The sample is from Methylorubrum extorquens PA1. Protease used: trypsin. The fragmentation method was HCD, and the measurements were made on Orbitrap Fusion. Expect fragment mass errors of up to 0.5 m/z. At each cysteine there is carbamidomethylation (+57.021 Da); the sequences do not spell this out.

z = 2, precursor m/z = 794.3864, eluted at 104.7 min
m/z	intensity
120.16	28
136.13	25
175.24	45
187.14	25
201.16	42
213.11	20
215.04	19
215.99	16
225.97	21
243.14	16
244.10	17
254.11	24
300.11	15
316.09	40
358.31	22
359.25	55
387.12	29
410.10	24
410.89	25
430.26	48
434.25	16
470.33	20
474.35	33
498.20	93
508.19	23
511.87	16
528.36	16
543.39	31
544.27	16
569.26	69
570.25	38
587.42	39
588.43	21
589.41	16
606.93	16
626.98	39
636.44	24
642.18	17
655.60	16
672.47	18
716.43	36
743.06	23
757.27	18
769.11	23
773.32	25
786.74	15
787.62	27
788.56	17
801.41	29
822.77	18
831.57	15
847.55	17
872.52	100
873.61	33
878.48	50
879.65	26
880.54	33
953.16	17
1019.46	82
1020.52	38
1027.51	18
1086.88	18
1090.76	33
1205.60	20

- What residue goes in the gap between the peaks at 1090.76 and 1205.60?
  The gap is 114.84, which matches aspartate (D), residue mass 115.03.

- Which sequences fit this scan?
  (pyro)-QAAEDAFAEEIAALR
Probability correct: 0.99

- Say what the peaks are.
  [(120.16, "imm F"), (175.24, "y1"), (225.97, "a3"), (254.11, "b3"), (359.25, "y3"), (430.26, "y4"), (470.33, "a5"), (498.20, "b5"), (543.39, "y5"), (569.26, "b6"), (672.47, "y6"), (716.43, "b7"), (801.41, "y7"), (872.52, "y8"), (873.61, "y8 13C"), (1019.46, "y9"), (1020.52, "y9 13C"), (1027.51, "b10-H2O"), (1090.76, "y10"), (1205.60, "y11")]